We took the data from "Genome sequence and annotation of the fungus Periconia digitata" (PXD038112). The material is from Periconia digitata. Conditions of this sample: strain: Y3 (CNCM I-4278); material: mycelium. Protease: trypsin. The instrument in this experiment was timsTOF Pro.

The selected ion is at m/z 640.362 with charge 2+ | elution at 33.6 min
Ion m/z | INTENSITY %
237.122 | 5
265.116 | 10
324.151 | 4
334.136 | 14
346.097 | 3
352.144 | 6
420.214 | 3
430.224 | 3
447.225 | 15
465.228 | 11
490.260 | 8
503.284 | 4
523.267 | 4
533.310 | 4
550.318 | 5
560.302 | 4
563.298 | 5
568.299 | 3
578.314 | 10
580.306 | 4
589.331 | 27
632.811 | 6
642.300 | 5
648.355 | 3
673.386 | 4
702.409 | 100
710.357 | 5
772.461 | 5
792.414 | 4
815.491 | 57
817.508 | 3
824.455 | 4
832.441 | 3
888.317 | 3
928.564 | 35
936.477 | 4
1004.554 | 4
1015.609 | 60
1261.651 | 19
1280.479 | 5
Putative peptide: TYSLILVDTVR
Estimated confidence: confident, 99%
Alternatives: n/a
PTMs: none
Molecular formula: C58H98N14O18
Explained intensity: 79%
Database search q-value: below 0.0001
Protein: FACT complex subunit (PDIGIT_LOCUS9132, A0A9W4UJA0)
Precursor neutral mass: 1278.709 Da
Stretches of unproven order: T1-Y2, D8-R11
Marked peaks: 702.409 is y6 | 1015.609 is y9 | 815.491 is y7 | 928.564 is y8 | 589.331 is y5 | 447.225 is b4-H2O | 334.136 is b3-H2O | 465.228 is b4 | 265.116 is b2 | 578.314 is b5 | 490.260 is y4 | 352.144 is b3 | 237.122 is a2 | 550.318 is a5 | 772.461 is b7-H2O | 673.386 is b6-H2O | 560.302 is b5-H2O | 324.151 is a3